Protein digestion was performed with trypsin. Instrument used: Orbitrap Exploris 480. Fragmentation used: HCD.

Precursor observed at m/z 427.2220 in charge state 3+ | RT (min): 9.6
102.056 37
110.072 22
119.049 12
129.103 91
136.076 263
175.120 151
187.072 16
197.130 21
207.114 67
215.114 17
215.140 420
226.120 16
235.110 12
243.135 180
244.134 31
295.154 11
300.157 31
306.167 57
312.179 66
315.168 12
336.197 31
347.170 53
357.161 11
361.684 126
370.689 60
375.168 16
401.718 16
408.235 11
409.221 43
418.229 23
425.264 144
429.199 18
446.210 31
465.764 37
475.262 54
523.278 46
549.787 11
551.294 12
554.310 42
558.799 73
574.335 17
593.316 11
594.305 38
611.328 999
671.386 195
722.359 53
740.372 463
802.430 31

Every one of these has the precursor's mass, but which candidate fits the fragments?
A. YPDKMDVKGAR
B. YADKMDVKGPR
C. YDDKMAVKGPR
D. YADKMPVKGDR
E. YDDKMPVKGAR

Option D. Ion types: b and y; matched: 2 for A, 9 for B, 2 for C, 12 for D and 2 for E.

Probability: 99%
Fragment annotation:
immonium Y	136.076
y1	175.120
a2	207.114
b2	235.110
int(ADK)	315.168
y6(2+)	336.197
y3	347.170
y7(2+)	401.718
int(ADKM)	446.210
y8(2+)	465.764
y4	475.262
y9(2+)	523.278
y10-H2O(2+)	549.787
y10(2+)	558.799
y5	574.335
y6	671.386
y7	802.430